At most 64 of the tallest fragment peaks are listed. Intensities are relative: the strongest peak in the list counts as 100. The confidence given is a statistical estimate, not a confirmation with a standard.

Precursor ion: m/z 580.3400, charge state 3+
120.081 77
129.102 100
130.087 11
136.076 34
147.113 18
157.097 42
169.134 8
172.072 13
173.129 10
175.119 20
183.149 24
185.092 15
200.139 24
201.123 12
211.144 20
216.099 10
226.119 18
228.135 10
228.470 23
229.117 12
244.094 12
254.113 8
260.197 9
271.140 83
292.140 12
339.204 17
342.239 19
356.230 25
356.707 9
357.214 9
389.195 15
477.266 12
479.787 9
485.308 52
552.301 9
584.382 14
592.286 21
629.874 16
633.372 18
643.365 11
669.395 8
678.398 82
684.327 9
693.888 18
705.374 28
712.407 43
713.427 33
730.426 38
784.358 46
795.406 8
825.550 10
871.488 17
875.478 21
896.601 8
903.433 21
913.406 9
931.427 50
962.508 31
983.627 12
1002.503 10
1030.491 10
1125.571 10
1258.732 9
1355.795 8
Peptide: VGNIPSSTSALKVPQLK
How sure: 99%
Mods: none
Chemical formula: C77H135N21O24
Explained intensity: 36%
Bonds covered: 11 of 16
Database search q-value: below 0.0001
Protein: Breast cancer type 1 susceptibility protein (BRCA1, P38398)
Position in protein: 1590-1606
Protein's organism: Homo sapiens
Order not shown by the fragments: V1-G2, S6-T8, L11-K12, P14-Q15
Ions assigned: 129.102: a2, 130.087: y1-NH3, 147.113: y1, 157.097: b2, 254.113: b3-NH3, 260.197: y2, 271.140: b3, 339.204: PQL internal, 485.308: y4, 584.382: y5, 629.874: y12^2, 669.395: y13-H2O^2, 678.398: y13^2, 825.550: y7, 896.601: y8, 983.627: y9, 1258.732: y12, 1355.795: y13
Probable second peptide in the scan: GVNEDTYSGILDCARK, charge 3, m/z 580.95; its peaks: 592.286: y5, 705.374: y6, 875.478: y8, 962.508: y9, 1125.571: y10

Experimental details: Taxonomy: Homo sapiens. Proteolysis was carried out with trypsin. MS2 spectra: HCD, acquired on Orbitrap Exploris 480.